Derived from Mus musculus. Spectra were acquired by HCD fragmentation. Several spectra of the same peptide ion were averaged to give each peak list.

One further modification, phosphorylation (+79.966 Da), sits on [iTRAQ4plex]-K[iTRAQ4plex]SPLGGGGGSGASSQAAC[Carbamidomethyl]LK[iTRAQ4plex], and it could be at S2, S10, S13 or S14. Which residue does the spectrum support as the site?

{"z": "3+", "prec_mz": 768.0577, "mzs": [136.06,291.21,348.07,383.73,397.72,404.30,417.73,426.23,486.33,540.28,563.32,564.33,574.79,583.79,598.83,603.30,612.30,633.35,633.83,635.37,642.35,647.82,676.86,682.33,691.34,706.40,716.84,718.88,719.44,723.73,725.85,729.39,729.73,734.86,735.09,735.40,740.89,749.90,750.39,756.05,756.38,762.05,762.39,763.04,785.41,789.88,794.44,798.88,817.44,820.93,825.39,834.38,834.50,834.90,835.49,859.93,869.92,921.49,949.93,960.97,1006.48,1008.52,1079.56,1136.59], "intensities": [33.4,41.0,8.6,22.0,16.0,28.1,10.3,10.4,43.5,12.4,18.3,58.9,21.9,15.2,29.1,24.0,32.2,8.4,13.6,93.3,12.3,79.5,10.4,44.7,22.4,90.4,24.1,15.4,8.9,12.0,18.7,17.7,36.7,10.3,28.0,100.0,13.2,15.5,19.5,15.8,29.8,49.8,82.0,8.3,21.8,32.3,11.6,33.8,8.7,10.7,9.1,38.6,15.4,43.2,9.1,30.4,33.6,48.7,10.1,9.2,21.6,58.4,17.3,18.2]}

Compatible with b4++ at 397.72, b4+ at 794.44 and y18++ at 859.93: S2. Not compatible: S10. Take b11++ at 612.30, b12++ at 647.82 and y8+ at 1008.52: this evidence fits S2 and not S13. S2, not S14, is consistent with b12++ at 647.82, y7+ at 921.49 and y8+ at 1008.52. Answer: S2 ([iTRAQ4plex]-K[iTRAQ4plex]S[Phospho]PLGGGGGSGASSQAAC[Carbamidomethyl]LK[iTRAQ4plex]).

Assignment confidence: 95%
Fragment ions: parent-H3PO4+++ at 735.40 | y4+ at 635.37 | y5+ at 706.40 | parent-NH3+++ at 762.39 | b12++ at 647.82 | y3+ at 564.33 | y8+ at 1008.52 | parent-H2O+++ at 762.05 | y7+ at 921.49 | b13-H2O++ at 682.33 | b2-H3PO4+ at 486.33 | y1+ at 291.21 | b15++ at 798.88 | b17++ at 869.92 | b15-H2O++ at 789.88 | b11++ at 612.30 | y18++ at 859.93 | b12-H3PO4++ at 598.83 | y2+ at 404.30 | b11-H2O++ at 603.30 | b13++ at 691.34 | b10-H2O++ at 574.79 | b16-H3PO4++ at 785.41 | b19++ at 1006.48 | b15-H3PO4++ 13C at 750.39 | b14-H2O++ at 725.85 | b11-H3PO4++ at 563.32 | y10+ at 1136.59 | b9+ at 1079.56 | b4++ at 397.72 | b15-H3PO4++ at 749.90 | b10++ at 583.79 | b9++ at 540.28 | b13-H3PO4++ at 642.35 | b4+ at 794.44 | b17-H3PO4++ at 820.93 | b5++ at 426.23 | b14++ at 734.86 | y6++ at 417.73 | b18++ at 949.93 | b16-H2O++ at 825.39 | y6-NH3+ at 817.44